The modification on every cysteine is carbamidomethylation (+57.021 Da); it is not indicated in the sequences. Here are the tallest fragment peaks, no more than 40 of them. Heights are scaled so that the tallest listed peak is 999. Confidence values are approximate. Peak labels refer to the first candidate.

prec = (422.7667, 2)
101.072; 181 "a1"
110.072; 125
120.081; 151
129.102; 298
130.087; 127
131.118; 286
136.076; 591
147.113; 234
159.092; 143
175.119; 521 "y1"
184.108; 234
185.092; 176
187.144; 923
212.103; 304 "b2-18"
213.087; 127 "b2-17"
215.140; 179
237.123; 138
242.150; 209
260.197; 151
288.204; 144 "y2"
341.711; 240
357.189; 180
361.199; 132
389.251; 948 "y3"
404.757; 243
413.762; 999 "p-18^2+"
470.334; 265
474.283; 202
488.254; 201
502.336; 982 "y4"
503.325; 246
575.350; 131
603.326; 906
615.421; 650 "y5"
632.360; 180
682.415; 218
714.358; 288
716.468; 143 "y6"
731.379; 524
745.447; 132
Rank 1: QTIITLR 0.99
Mods: none | Formula: C37H69N11O11 | Error: +1.2 ppm | Matched intensity: 38% | Bond coverage: 6 of 6 | Protein: Ras GTPase-activating-like protein IQGAP2 (Iqgap2, Q3UQ44)

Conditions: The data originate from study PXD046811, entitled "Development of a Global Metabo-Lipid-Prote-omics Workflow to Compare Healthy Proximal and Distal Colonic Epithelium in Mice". Taxonomy: Mus musculus. Sample conditions: genotype: wild type; health: healthy. Digestion protease: trypsin. Tandem mass spectra were obtained on Q Exactive HF-X by means of HCD fragmentation.